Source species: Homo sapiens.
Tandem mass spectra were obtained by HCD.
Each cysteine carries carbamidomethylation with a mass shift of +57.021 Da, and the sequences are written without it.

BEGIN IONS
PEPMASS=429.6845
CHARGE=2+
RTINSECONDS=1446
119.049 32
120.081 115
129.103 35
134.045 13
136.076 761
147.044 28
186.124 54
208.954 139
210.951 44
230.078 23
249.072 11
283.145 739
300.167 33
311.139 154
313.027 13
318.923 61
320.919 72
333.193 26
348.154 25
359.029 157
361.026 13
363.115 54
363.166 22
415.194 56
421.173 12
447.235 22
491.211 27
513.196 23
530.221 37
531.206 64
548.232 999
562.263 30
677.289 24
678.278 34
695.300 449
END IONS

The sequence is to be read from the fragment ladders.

For the precursor at m/z 429.6845 in charge state 2+, the neutral mass is 857.354 Da.

Series: y; read from: C-terminus; start: water plus a proton (19.018):
y1 134.045: +115.027 = D
y2 249.072: +115.027 = D
y3 363.115: +114.043 = N
y4 491.211: +128.096 = K
y5 548.232: +57.021 = G
y6 695.300: +147.068 = F
How far from the last y ion to MH+? 163.06 = Y

The matching peptide is YFGKNDD; 857.356 Da is its calculated mass.

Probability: 99%
Ions assigned: {"548.232": "y5", "136.076": "immonium Y", "283.145": "a2", "695.300": "y6", "311.139": "b2", "120.081": "immonium F", "531.206": "y5-NH3", "415.194": "internal GKND", "186.124": "internal GK", "363.115": "y3", "530.221": "y5-H2O", "678.278": "y6-NH3", "300.167": "internal GKN", "491.211": "y4", "333.193": "internal FGK", "348.154": "y6++", "677.289": "y6-H2O", "230.078": "internal ND", "447.235": "internal FGKN", "363.166": "b6++", "134.045": "y1", "421.173": "precursor-NH3++", "249.072": "y2"}